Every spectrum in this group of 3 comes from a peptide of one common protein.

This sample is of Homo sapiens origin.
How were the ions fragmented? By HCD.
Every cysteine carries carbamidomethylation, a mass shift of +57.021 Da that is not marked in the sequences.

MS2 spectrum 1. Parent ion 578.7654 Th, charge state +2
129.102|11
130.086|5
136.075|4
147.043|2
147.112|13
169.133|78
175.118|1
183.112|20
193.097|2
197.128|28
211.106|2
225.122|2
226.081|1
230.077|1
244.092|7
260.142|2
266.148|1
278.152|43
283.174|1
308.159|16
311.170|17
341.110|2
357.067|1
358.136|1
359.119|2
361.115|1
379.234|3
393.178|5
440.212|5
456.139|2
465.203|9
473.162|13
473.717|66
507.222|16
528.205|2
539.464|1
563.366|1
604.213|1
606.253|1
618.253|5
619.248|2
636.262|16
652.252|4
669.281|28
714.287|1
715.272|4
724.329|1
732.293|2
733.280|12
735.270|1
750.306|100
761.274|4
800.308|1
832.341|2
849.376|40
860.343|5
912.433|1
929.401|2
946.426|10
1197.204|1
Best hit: (pyro)-QVPVNENDMK
Match probability: 99%
Other contenders: none found
Interpreted peaks:
y1: 147.11
y2: 278.15
y3: 393.18
y4: 507.22
y5: 636.26
y6: 750.31
y7: 849.38
y8: 946.43
y8++: 473.72
b2: 211.11
b3: 308.16
y1-H2O: 129.10
y1-NH3: 130.09
y2-H2O: 260.14
y5-H2O: 618.25
y6-H2O: 732.29
y6-NH3: 733.28
y7-NH3: 832.34
y8-NH3: 929.40
y8-NH3++: 465.20
b2-H2O: 193.10
a2: 183.11
int VP-CO: 169.13
int VP: 197.13
int NE-H2O: 226.08
int ND: 230.08
int NE: 244.09
int PVN: 311.17
int END-H2O: 341.11
int NEN: 358.14
int END: 359.12
int NDM: 361.12
int PVNE: 440.21
int NEND: 473.16
int PVNEND: 669.28

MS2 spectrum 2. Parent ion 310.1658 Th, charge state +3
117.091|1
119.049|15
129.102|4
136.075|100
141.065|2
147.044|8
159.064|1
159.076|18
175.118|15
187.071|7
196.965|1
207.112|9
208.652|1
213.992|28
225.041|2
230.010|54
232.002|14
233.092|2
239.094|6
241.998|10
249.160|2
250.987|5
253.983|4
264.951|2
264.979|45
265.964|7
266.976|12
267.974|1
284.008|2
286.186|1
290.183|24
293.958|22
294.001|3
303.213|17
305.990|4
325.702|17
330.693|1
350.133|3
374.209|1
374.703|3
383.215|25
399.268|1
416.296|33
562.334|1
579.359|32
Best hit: YDAYLKR
Match probability: 99%
Other contenders: none found
Interpreted peaks:
y1: 175.12
y2: 303.21
y3: 416.30
y3++: 208.65
y4: 579.36
y4++: 290.18
y5++: 325.70
y6++: 383.22
b3: 350.13
y2-NH3: 286.19
y3-NH3: 399.27
y4-NH3: 562.33
y6-H2O++: 374.21
y6-NH3++: 374.70
int DA-CO: 159.08
int DA: 187.07
imm(Y): 136.08

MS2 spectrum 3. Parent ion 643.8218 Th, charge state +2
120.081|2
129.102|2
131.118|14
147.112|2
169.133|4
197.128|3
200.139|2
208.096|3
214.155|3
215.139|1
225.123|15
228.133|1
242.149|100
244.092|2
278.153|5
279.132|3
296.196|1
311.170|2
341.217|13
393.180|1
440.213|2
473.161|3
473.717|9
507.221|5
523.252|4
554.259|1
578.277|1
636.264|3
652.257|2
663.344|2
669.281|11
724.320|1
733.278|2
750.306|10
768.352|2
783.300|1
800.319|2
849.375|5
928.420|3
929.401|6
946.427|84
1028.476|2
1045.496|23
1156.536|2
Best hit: LQVPVNENDMK
Match probability: 99%
Other contenders: none found
Interpreted peaks:
y1: 147.11
y2: 278.15
y3: 393.18
y4: 507.22
y5: 636.26
y6: 750.31
y7: 849.38
y8: 946.43
y8++: 473.72
y9: 1045.50
y9++: 523.25
b2: 242.15
b3: 341.22
y1-H2O: 129.10
y6-NH3: 733.28
y8-H2O: 928.42
y8-NH3: 929.40
y9-NH3: 1028.48
y10-NH3: 1156.54
y10-H2O++: 578.28
b2-NH3: 225.12
a2: 214.16
int VP-CO: 169.13
int VP: 197.13
int QV-CO: 200.14
int QV: 228.13
int NE: 244.09
int VPV: 296.20
int PVN: 311.17
int PVNE: 440.21
int NEND: 473.16
int PVNEN: 554.26
int PVNEND: 669.28

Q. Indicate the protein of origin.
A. 5-formyltetrahydrofolate cyclo-ligase (MTHFS, P49914).

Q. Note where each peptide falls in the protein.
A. YDAYLKR (153-159), LQVPVNENDMK (181-191), QVPVNENDMK (182-191).

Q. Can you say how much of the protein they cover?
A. 9%, that is 18 of 203 residues.